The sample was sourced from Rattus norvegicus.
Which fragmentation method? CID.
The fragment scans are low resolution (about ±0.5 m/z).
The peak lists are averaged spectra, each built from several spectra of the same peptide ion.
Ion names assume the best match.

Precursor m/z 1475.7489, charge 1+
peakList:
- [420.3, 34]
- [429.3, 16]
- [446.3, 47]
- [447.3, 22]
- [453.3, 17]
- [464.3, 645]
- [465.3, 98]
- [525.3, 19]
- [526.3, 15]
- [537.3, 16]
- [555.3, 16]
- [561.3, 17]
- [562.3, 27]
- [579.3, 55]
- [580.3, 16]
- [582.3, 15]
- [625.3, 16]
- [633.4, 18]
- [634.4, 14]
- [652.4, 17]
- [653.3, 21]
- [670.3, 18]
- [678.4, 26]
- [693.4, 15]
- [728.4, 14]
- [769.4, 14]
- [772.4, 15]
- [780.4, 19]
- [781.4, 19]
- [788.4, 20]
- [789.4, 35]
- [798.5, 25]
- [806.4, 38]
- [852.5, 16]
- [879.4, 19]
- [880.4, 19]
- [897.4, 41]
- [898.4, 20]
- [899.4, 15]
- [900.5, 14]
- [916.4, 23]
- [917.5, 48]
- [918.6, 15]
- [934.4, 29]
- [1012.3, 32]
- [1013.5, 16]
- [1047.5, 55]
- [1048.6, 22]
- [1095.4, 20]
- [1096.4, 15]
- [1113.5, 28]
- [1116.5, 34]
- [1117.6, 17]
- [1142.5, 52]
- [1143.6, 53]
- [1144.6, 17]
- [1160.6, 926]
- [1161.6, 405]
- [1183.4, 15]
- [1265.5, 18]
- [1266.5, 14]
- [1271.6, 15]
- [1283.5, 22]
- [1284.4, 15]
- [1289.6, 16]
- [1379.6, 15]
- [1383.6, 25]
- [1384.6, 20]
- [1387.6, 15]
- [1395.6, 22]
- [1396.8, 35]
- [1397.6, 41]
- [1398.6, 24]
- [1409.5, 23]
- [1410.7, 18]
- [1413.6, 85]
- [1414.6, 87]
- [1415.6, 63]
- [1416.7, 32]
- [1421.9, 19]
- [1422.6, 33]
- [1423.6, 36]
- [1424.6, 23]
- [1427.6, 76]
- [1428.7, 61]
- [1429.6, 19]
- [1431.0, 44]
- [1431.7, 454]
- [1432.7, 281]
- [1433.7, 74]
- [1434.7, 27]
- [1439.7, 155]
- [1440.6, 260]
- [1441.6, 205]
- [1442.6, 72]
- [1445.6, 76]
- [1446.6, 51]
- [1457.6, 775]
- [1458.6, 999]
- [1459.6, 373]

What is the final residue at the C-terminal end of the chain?
Arginine, i.e. R.

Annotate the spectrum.
464.3 is y4, 1160.6 is y10, 1457.6 is precursor-H2O, 1458.6 is precursor-NH3, 465.3 is y4 isotope, 1161.6 is y10 isotope

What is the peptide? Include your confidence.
{"WELLQQVDTSTR": "near certain, 99%"}